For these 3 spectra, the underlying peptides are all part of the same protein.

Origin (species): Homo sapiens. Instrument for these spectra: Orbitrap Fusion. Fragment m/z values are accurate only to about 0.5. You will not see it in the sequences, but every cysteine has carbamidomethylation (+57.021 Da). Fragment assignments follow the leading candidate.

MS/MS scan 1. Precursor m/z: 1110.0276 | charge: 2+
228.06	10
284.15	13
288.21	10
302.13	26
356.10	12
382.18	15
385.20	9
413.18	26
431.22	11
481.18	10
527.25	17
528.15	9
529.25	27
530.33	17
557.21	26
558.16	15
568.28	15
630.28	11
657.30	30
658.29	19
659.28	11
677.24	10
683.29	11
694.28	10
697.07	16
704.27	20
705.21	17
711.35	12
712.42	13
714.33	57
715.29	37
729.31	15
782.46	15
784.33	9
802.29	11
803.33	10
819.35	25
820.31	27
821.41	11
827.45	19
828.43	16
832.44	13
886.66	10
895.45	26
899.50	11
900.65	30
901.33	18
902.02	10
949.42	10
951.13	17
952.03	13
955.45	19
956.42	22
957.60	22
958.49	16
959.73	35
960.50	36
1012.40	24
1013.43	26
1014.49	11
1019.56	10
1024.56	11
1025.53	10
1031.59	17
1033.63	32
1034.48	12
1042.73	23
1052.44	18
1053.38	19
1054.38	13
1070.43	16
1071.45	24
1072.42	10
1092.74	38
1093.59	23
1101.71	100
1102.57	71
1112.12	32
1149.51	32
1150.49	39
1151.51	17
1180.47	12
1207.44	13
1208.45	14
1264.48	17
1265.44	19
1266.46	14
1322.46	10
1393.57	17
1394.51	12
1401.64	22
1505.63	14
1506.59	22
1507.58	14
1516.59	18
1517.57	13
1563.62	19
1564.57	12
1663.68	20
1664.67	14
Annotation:
mz,ion
302.13,y2
431.22,y3
657.30,y5
714.33,y6
827.45,y7
1012.40,y10
1149.51,y11
900.65,y16^2+
957.60,y17^2+
557.21,b5
704.27,b6
819.35,b7
1070.43,b9
1207.44,b10
1505.63,b14
959.73,b18^2+
284.15,y2-18
413.18,y3-18
802.29,b7-17
1052.44,b9-18
1053.38,b9-17
529.25,a5
955.45,b8 or y9
1264.48,b11 or y12
1054.38,b9-17 isotope
Leading candidate: ASFNHFDK[Label:13C(6)15N(2)]DHGGALGPEEFK[Label:13C(6)15N(2)] (secure)

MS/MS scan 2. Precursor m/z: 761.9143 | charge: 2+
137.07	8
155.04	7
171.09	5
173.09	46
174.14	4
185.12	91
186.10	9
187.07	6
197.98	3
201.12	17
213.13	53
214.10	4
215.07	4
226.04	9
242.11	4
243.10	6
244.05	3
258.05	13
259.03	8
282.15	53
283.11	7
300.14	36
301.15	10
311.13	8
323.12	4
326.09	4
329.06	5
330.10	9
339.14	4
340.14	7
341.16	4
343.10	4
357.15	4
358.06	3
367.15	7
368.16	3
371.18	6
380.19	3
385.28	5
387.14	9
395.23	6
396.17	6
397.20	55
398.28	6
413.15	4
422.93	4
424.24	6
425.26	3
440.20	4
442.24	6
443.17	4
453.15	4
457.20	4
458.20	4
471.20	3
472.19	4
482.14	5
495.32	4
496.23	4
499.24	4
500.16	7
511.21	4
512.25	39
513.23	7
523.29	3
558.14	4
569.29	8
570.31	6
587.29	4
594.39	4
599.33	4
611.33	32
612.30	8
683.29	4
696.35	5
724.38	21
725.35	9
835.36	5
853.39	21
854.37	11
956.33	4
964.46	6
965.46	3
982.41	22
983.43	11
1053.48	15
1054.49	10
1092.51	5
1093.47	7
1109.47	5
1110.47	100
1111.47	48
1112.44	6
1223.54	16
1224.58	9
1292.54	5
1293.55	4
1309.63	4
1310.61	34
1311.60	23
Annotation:
mz,ion
155.04,y1
226.04,y2
340.14,y3
397.20,y4
512.25,y5
611.33,y6
724.38,y7
853.39,y8
982.41,y9
1053.48,y10
1110.47,y11
1223.54,y12
1310.61,y13
213.13,b2
300.14,b3
413.15,b4
137.07,y1-18
323.12,y3-17
380.19,y4-17
835.36,y8-18
964.46,y9-18
1092.51,y11-18
1093.47,y11-17
1292.54,y13-18
282.15,b3-18
395.23,b4-18
523.29,b6-18
185.12,a2
385.28,a4
442.24,a5
398.28,y4 isotope
725.35,y7 isotope
854.37,y8 isotope
983.43,y9 isotope
1054.49,y10 isotope
1111.47,y11 isotope
1224.58,y12 isotope
1311.60,y13 isotope
Leading candidate: LVSIGAEEIVDGNAK[Label:13C(6)15N(2)] (secure)

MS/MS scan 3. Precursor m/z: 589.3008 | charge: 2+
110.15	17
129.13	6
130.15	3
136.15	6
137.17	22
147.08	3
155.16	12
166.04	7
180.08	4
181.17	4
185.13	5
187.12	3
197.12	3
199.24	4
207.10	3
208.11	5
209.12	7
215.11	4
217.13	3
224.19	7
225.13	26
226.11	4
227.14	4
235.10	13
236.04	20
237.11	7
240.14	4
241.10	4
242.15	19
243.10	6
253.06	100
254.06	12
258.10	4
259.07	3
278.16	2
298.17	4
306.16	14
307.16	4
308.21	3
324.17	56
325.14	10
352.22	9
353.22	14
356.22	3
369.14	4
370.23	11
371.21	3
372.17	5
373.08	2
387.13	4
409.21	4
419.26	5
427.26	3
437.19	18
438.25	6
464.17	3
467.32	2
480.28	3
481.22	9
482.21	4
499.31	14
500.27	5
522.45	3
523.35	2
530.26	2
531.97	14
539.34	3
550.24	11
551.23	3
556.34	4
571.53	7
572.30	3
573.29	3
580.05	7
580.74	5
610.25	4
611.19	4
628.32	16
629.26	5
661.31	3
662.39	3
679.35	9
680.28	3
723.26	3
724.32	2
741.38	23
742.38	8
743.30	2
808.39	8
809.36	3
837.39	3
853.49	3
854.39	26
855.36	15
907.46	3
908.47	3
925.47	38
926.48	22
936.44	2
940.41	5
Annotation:
mz,ion
155.16,y1
242.15,y2
370.23,y3
499.31,y4
628.32,y5
741.38,y6
854.39,y7
925.47,y8
531.97,y9^2+
253.06,b2
324.17,b3
437.19,b4
550.24,b5
679.35,b6
808.39,b7
936.44,b8
137.17,y1-18
224.19,y2-18
352.22,y3-18
353.22,y3-17
481.22,y4-18
610.25,y5-18
837.39,y7-17
907.46,y8-18
235.10,b2-18
236.04,b2-17
306.16,b3-18
661.31,b6-18
409.21,a4
225.13,a2 or y2-17
110.15,Imm-H
438.25,b4 isotope
500.27,y4 isotope
551.23,b5 isotope
629.26,y5 isotope
680.28,b6 isotope
742.38,y6 isotope
809.36,b7 isotope
855.36,y7 isotope
926.48,y8 isotope
Leading candidate: DHALLEEQSK[Label:13C(6)15N(2)] (secure)

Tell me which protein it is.
Alpha-actinin-4 (ACTN4, O43707).

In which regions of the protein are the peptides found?
LVSIGAEEIVDGNAK (126-140), DHALLEEQSK (634-643), ASFNHFDKDHGGALGPEEFK (772-791).

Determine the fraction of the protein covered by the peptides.
The protein has 911 residues and they cover 45 of them (5%).